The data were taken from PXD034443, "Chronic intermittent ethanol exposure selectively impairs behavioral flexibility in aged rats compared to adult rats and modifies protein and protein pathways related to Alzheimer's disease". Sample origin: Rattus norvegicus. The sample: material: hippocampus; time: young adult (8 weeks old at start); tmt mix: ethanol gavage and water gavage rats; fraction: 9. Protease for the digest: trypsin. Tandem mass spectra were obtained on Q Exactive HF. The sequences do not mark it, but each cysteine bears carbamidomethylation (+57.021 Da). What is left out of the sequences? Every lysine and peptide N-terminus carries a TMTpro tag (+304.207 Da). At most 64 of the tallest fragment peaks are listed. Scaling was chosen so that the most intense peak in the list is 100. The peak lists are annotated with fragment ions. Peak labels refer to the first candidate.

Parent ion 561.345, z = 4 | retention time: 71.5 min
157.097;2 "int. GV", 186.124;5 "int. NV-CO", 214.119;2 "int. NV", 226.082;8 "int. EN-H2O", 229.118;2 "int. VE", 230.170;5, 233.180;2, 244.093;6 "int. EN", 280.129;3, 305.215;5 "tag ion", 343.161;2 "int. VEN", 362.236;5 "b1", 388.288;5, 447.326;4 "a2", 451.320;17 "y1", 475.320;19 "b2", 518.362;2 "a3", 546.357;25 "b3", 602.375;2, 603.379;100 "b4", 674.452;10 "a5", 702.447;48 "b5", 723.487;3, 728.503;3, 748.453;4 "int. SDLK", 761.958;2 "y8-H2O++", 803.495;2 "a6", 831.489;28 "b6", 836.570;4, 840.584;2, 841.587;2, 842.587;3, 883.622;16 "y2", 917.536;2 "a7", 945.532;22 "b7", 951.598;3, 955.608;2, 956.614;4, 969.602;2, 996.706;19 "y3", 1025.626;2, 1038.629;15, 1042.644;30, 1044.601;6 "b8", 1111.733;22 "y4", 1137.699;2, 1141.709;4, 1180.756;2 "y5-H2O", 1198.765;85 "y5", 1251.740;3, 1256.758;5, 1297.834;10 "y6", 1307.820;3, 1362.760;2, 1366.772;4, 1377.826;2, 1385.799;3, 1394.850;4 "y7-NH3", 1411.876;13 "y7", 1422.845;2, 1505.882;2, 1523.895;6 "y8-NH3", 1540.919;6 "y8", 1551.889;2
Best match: GLAGVENVSDLKK
How sure: 0.99
Molecular formula: C81[13C]21H175N19[15N]6O29 | Monoisotopic mass: 2241.3514 Da | Matched intensity: 80% | Backbone bonds with an ion: 12 of 12 | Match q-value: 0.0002 | Source protein: Glycogen phosphorylase, muscle form (Pygm, P09812) | Organism: Rattus norvegicus | Neutral mass: 2241.351 Da | Order taken from the database: none